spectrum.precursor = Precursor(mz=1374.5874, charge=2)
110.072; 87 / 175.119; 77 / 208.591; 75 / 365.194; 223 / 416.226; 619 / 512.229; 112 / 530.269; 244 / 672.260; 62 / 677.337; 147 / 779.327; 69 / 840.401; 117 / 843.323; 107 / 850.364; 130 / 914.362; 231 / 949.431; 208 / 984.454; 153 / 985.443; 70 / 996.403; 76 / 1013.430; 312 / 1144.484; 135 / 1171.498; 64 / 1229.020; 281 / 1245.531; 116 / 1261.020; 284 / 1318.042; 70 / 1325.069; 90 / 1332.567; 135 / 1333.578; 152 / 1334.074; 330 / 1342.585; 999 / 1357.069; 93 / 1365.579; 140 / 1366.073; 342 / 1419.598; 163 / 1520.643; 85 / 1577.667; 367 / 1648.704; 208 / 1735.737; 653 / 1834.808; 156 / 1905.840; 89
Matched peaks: parent-CH4SO++ 1342.585 | y17 1735.737 | y4 416.226 | y15 1577.667 | parent-NH3++ 1366.073 | b9 1013.430 | y24++ 1261.020 | y24-CH4SO++ 1229.020 | y5 530.269 | b8 914.362 | b3 365.194 | b9-CH4SO 949.431 | y16 1648.704 | y13 1419.598 | y18 1834.808 | y9 984.454 | y12 isotope 1333.578 | y6 677.337 | parent-H2O++ 1365.579 | y10 1144.484 | y12 1332.567 | b8-CH4SO 850.364 | y7 840.401 | y11 1245.531 | b4 512.229 | b7 843.323 | y19 1905.840 | imm H 110.072 | y14 1520.643 | y1 175.119 | b9-NH3 996.403 | y25++ 1318.042 | b7-CH4SO 779.327 | b11 1171.498 | b5 672.260
Peptide call: INHM(+15.99)C(+57.02)GNAVSAGTSSTC(+57.02)GSYFNPGSR (confidence 0.99)
Elemental formula: C110H170N36O41S3 | Theoretical neutral mass: 2747.1486 Da | Error: +4.2 ppm | Share of listed intensity explained: 92% | Backbone bonds with an ion: 21 of 25 | Stretches of unproven order: G6-N7, G18-S19, P23-S25

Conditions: The sample was sourced from Homo sapiens. Recorded for this sample: material: stimulated saliva; extract: LysC and trypsin digest; method: nano-LC C18 reversed phase, Q Exactive HF, top12 DDA HCD. Fragmented by HCD.